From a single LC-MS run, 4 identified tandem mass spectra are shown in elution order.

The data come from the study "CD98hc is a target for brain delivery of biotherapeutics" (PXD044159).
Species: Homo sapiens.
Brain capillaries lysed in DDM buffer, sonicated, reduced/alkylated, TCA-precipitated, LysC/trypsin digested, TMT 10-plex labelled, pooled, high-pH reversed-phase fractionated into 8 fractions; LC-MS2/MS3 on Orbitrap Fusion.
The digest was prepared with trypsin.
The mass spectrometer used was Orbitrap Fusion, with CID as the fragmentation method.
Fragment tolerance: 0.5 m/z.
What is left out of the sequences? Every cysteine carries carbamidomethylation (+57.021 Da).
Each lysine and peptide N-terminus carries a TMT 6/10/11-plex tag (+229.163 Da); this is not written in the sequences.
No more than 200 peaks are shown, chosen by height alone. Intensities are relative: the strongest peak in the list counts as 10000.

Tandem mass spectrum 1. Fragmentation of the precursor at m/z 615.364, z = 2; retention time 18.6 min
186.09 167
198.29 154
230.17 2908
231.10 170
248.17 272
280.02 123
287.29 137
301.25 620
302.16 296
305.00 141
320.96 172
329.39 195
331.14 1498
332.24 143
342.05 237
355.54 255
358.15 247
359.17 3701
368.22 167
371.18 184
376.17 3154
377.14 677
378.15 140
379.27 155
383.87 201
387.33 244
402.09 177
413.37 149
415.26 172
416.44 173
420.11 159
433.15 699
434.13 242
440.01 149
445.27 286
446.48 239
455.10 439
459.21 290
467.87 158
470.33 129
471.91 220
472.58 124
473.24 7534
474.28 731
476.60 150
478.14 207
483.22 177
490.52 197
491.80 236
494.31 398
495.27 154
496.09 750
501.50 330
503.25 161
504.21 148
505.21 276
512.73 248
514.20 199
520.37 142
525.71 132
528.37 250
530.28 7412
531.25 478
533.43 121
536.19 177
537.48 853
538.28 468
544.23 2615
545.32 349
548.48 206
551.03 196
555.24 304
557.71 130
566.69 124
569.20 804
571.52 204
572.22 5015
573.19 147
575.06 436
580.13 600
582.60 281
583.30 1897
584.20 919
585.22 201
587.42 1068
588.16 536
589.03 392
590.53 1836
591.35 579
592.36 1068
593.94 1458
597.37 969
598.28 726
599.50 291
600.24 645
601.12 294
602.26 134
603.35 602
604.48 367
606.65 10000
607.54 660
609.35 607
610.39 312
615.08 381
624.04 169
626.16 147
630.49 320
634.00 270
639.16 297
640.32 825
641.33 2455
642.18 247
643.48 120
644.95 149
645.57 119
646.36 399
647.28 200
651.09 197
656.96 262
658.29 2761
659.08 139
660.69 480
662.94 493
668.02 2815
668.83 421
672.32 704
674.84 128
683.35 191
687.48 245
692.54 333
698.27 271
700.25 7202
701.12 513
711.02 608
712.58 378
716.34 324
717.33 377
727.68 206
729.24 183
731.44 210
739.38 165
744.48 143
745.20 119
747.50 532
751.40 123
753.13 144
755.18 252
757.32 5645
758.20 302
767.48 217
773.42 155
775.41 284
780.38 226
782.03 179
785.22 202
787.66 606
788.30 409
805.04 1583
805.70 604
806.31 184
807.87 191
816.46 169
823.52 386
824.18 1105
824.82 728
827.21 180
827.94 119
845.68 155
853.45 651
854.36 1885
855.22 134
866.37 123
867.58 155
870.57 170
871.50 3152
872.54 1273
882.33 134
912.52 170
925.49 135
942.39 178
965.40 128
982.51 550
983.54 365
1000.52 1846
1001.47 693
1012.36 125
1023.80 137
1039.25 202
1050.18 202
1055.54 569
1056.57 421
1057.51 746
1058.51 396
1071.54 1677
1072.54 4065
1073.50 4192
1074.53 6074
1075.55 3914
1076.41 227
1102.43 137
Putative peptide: ENVQGPK, 99%
Peak labels:
376.17 y1
473.24 y2
530.28 y3
658.29 y4
871.50 y6
359.17 b1
572.22 b3
700.25 b4
854.36 b6
358.15 y1-H2O
640.32 y4-H2O
641.33 y4-NH3
555.24 b3-NH3
331.14 a1
445.27 a2
544.23 a3
757.32 y5 or b5
606.65 parent-H2O^2+
377.14 y1 M+1
474.28 y2 M+1
531.25 y3 M+1
573.19 b3 M+1
642.18 y4-NH3 M+1
701.12 b4 M+1
855.22 b6 M+1
872.54 y6 M+1

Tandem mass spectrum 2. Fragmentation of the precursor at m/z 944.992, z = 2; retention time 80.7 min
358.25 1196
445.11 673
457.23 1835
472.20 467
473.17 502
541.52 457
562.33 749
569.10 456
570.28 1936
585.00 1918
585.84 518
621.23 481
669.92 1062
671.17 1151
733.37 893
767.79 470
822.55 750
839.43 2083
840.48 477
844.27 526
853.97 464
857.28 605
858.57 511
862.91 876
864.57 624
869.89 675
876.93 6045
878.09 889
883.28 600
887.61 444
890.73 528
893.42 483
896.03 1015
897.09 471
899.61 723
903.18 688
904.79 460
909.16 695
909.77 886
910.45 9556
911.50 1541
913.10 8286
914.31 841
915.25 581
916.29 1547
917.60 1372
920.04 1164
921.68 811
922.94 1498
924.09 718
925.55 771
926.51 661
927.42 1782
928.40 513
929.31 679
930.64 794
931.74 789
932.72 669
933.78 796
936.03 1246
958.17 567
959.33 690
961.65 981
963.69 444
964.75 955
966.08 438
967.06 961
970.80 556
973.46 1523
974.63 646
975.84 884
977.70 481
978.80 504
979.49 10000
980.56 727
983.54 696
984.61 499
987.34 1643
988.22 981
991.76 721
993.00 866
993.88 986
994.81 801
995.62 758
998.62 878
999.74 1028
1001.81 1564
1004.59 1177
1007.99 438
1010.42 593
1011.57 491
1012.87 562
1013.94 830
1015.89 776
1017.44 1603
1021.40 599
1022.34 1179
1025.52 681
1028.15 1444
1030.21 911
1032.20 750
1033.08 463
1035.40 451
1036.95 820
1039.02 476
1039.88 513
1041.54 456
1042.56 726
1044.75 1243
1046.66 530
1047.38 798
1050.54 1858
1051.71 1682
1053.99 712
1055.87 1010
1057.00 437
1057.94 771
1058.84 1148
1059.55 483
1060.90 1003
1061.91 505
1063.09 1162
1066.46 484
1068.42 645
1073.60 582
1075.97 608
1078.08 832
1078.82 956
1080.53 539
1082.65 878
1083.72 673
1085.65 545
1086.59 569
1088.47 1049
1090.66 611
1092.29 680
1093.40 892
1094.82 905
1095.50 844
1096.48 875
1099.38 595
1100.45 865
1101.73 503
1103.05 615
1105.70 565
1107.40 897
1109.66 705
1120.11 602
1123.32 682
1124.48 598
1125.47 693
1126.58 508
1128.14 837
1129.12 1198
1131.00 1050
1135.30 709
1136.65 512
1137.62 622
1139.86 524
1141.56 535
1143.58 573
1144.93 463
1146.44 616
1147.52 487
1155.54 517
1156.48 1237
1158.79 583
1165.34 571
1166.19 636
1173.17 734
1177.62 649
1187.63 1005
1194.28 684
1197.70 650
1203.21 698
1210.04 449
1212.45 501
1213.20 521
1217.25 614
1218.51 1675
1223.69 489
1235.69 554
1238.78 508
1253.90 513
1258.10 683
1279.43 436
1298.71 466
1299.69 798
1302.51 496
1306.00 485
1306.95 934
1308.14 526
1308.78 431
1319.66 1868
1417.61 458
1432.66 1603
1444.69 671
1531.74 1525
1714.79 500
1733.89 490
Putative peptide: QVIYMDAPAPENGVR, 99%
Peak labels:
839.43 y8
910.45 y9
1025.52 y10
1156.48 y11
1319.66 y12
1432.66 y13
1531.74 y14
358.25 b1
457.23 b2
570.28 b3
733.37 b4
979.49 b6
1050.54 b7
1218.51 b9
1444.69 b11
1714.79 b14
893.42 y9-NH3
1302.51 y12-NH3
1298.71 b10-NH3
936.03 parent-H2O^2+
840.48 y8 M+1
911.50 y9 M+1
980.56 b6 M+1

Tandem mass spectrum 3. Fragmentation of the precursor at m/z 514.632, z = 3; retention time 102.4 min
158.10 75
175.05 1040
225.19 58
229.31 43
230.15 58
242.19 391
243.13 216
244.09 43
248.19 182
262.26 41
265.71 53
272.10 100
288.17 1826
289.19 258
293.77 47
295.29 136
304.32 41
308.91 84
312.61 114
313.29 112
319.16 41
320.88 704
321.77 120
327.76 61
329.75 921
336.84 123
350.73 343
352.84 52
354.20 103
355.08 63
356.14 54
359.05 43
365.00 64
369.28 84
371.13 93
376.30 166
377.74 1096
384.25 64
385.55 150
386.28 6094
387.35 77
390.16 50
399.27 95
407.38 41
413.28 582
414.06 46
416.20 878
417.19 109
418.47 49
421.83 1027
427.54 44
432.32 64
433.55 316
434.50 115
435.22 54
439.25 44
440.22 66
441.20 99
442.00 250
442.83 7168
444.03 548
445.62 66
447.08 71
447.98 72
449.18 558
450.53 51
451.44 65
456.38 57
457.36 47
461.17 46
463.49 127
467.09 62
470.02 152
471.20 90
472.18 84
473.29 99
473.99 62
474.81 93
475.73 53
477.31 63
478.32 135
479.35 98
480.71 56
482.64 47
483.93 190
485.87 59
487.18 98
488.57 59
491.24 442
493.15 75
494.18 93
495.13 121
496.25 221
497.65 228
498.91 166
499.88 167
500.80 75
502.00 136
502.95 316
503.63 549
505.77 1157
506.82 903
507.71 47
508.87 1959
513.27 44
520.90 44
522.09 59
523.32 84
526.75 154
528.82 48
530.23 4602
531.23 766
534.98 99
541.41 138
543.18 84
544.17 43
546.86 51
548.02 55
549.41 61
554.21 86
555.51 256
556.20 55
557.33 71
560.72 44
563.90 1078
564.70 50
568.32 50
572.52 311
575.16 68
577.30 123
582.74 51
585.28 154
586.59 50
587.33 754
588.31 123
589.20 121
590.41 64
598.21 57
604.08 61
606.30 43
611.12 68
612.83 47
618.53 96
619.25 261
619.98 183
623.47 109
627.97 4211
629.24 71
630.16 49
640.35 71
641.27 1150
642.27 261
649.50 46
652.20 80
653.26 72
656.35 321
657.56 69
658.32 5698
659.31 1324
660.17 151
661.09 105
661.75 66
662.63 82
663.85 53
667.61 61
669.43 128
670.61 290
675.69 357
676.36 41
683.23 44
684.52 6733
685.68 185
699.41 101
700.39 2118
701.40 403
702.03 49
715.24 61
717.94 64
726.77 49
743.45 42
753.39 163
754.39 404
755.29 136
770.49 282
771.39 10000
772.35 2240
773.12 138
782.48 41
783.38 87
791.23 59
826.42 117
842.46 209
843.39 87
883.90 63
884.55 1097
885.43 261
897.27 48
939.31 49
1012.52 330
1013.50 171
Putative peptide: IEDLALQNQIR, 99%
Peak labels:
175.05 y1
288.17 y2
416.20 y3
530.23 y4
658.32 y5
329.75 y5^2+
842.46 y7
421.83 y7^2+
587.33 b3
700.39 b4
884.55 b6
442.83 b6^2+
1012.52 b7
563.90 b8^2+
627.97 b9^2+
684.52 b10^2+
641.27 y5-NH3
754.39 y6-NH3
386.28 y6^2+ or b5^2+
771.39 y6 or b5
508.87 parent-H2O^3+
417.19 y3 M+1
531.23 y4 M+1
588.31 b3 M+1
642.27 y5-NH3 M+1
659.31 y5 M+1
701.40 b4 M+1
755.29 y6-NH3 M+1
843.39 y7 M+1
885.43 b6 M+1
1013.50 b7 M+1

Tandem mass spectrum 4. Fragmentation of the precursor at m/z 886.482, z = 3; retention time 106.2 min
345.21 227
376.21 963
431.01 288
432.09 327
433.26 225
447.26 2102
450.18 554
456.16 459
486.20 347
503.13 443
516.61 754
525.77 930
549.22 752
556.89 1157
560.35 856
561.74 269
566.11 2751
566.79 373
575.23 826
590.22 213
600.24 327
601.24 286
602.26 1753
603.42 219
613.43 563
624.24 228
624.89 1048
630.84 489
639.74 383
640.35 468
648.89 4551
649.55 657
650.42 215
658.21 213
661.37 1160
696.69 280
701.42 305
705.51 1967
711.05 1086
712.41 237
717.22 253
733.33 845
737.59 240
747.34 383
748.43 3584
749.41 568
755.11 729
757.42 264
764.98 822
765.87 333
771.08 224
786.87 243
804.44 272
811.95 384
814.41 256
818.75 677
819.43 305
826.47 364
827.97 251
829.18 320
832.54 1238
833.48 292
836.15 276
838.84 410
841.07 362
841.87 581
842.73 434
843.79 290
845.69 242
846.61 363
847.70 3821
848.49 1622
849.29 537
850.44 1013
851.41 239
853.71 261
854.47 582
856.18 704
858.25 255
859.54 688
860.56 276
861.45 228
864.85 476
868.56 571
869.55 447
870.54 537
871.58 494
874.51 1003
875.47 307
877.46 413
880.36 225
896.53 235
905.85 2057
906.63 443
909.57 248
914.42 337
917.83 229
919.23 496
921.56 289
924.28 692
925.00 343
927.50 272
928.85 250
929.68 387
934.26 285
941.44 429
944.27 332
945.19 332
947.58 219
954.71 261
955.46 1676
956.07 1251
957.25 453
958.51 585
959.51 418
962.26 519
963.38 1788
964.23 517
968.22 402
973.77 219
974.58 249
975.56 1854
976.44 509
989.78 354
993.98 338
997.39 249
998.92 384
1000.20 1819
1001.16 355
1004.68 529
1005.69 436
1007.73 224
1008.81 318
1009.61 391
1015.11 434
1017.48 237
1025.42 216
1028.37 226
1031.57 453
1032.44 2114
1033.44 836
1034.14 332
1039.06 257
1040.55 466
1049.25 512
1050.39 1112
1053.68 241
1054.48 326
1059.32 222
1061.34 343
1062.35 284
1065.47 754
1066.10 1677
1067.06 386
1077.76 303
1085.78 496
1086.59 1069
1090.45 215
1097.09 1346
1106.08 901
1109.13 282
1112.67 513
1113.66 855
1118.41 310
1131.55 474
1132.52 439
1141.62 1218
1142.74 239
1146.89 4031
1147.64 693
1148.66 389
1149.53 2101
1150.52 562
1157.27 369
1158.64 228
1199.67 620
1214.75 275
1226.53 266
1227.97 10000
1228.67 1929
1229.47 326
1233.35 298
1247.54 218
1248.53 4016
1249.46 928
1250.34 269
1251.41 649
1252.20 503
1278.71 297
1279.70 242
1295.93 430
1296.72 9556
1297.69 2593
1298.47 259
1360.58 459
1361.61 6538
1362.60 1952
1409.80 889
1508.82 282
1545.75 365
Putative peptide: DSAVMDDSVVIPSHQVSTLAK, 99%
Peak labels:
376.21 y1
447.26 y2
560.35 y3
661.37 y4
748.43 y5
975.56 y7
1112.67 y8
556.89 y8^2+
1199.67 y9
1296.72 y10
648.89 y10^2+
1409.80 y11
705.51 y11^2+
1508.82 y12
1113.66 y19^2+
345.21 b1
432.09 b2
503.13 b3
602.26 b4
733.33 b5
963.38 b7
1050.39 b8
525.77 b8^2+
1149.53 b9
575.23 b9^2+
1248.53 b10
624.89 b10^2+
1361.61 b11
1545.75 b13
955.46 b16^2+
1106.08 b19^2+
1141.62 b20^2+
1032.44 b8-H2O
1097.09 b19-H2O^2+
847.70 y14^2+ or y6
905.85 b15^2+ or y15^2+
603.42 b4 M+1
749.41 y5 M+1
964.23 b7 M+1
976.44 y7 M+1
1033.44 b8-H2O M+1
1150.52 b9 M+1
1249.46 b10 M+1
1297.69 y10 M+1
1362.60 b11 M+1